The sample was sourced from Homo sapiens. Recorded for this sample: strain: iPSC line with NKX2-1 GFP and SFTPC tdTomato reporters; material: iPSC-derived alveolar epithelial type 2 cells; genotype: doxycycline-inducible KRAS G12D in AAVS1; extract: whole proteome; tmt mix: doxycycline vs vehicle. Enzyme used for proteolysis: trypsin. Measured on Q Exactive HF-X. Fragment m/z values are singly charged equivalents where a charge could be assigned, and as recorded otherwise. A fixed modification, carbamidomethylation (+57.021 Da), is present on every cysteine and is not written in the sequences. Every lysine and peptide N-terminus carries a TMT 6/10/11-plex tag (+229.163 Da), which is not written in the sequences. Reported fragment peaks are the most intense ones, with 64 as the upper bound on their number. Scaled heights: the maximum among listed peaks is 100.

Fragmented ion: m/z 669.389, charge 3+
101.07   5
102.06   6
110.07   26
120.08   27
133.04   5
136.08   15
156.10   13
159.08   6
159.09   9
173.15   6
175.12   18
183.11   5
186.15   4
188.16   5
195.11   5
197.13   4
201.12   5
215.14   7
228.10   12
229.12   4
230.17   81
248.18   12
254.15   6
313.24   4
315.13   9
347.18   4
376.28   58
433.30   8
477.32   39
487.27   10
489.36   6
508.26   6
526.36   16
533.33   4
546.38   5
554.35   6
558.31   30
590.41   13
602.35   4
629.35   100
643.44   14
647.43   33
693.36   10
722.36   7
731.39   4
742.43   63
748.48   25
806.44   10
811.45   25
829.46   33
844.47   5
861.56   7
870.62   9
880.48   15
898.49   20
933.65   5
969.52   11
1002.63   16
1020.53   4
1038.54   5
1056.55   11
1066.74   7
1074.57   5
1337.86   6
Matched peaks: 159.08 = int. SA, 183.11 = int. LS-H2O, 197.13 = int. LT-H2O, 201.12 = int. LS, 215.14 = int. LT, 230.17 = tag ion, 376.28 = y1, 477.32 = y2, 487.27 = b3, 558.31 = b4, 590.41 = y3, 629.35 = b5, 647.43 = y4, 742.43 = b6, 748.48 = y5, 811.45 = b7-H2O, 829.46 = b7, 861.56 = y6, 898.49 = b8-H2O, 969.52 = b9-H2O, 1056.55 = b10-H2O, 1074.57 = b10
First choice: DAAAALSSASALTGLTK
Match probability: 99%
Molecular formula: C81[13C]8H154N20[15N]2O29 | Share of listed intensity explained: 62% | Cleavages seen: 12 of 16 | Source protein: Integrator complex subunit 1 (INTS1, Q8N201) | Residues: 60-76 | Species: Homo sapiens | Observed mass: 2005.145 Da